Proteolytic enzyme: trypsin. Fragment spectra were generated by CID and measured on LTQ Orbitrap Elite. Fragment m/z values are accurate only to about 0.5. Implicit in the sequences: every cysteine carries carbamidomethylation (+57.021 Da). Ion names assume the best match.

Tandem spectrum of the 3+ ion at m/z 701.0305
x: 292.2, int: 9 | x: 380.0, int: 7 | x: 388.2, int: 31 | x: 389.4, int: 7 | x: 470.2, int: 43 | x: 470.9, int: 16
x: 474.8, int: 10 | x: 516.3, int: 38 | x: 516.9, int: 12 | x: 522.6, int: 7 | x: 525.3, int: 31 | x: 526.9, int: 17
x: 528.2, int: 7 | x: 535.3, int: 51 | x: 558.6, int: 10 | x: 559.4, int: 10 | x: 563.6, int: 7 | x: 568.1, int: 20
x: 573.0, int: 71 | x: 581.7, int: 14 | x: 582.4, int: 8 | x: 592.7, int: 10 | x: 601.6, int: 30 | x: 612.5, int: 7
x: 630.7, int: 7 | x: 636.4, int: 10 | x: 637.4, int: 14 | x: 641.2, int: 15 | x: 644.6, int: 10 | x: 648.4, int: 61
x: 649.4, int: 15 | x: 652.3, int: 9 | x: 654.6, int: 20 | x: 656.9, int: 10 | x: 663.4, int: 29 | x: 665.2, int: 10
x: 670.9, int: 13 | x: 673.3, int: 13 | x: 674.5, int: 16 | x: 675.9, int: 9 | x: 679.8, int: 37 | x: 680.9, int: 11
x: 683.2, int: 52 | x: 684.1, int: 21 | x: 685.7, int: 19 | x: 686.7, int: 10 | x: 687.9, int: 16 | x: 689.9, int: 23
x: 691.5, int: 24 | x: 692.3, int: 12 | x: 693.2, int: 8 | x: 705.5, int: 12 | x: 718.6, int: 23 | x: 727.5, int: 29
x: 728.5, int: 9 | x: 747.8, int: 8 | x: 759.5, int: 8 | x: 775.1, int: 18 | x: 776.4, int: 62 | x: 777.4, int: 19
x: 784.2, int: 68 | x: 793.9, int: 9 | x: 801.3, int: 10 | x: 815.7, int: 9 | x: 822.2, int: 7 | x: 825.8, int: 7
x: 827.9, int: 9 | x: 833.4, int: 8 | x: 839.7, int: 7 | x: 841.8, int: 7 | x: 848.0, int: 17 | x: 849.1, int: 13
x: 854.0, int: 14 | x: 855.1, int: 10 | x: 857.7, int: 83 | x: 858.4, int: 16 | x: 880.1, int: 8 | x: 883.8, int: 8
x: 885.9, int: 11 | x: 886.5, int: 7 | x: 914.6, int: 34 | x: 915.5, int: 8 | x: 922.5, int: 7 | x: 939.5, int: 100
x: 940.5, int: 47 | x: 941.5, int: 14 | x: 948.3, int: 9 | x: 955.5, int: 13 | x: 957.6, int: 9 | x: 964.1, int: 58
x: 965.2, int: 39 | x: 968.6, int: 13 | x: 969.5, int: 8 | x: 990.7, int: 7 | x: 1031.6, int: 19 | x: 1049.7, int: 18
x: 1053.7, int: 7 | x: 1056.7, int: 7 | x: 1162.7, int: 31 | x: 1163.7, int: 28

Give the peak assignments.
388.2 -> y4, 535.3 -> y5, 648.4 -> y6, 776.4 -> y7, 939.5 -> y8, 526.9 -> y9^2+, 705.5 -> b7, 833.4 -> b8, 474.8 -> b9^2+, 525.3 -> b10^2+, 1162.7 -> b11, 663.4 -> b12^2+, 727.5 -> b13^2+, 784.2 -> b14^2+, 857.7 -> b15^2+, 885.9 -> b16^2+, 914.6 -> b17^2+, 964.1 -> b18^2+, 759.5 -> y7-NH3, 922.5 -> y8-NH3, 516.3 -> b10-H2O^2+, 573.0 -> b11-H2O^2+, 389.4 -> y4 M+1, 649.4 -> y6 M+1, 777.4 -> y7 M+1, 940.5 -> y8 M+1, 1163.7 -> b11 M+1

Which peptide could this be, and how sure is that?
1. TAYKGALQDTIYQLM(+15.99)GGVR	near certain

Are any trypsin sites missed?
1 skipped, after K4.

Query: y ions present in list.
y4, y5, y6, y7, y8 and y9.

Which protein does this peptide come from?
Inosine-5'-monophosphate dehydrogenase (guaB, P65169), residues 423 to 441.